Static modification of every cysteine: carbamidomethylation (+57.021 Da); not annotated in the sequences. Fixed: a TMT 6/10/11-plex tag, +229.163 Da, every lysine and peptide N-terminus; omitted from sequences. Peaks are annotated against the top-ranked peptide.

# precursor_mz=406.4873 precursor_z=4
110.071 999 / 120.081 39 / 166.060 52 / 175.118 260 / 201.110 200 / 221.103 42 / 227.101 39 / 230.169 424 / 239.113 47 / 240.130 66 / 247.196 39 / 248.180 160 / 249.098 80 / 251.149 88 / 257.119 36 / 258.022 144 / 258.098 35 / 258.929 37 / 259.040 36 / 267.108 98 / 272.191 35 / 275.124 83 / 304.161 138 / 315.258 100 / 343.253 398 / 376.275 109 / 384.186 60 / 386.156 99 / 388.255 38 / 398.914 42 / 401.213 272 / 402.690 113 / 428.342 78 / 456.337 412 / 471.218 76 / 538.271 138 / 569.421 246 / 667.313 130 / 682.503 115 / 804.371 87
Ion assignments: 175.118 y(1), 304.161 y(2), 401.213 y(3), 201.110 y(3) 2+, 538.271 y(4), 667.313 y(5), 804.371 y(6), 402.690 y(6) 2+, 471.218 y(7) 2+, 343.253 b(1), 456.337 b(2), 569.421 b(3), 682.503 b(4), 384.186 y(3)-NH3, 315.258 a(1), 428.342 a(2), 227.101 PE internal, 239.113 HE-CO internal, 249.098 HE-H2O internal, 251.149 LH internal, 267.108 HE internal, 275.124 HH internal, 110.071 Imm-H, 230.169 whole tag
First choice: LILLHHEHPER, very strong
Monoisotopic mass: 1621.9255 Da | Error: -3.4 ppm | Bonds covered: 10 of 10 | From protein: AT-rich interactive domain-containing protein 1B (Arid1b, E9Q4N7) | Position in protein: 2035-2045 | Observed mass: 1621.920 Da | Order taken from the database: none

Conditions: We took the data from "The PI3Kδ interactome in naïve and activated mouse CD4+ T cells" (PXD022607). The sample derives from Mus musculus. The sample: material: CD4+ T cell blasts; extract: streptavidin affinity purification; mixed: p110δ-AviTag vs control pull-down, unstimulated vs TCR-stimulated. Digested with trypsin. Acquisition: HCD on Q Exactive Plus.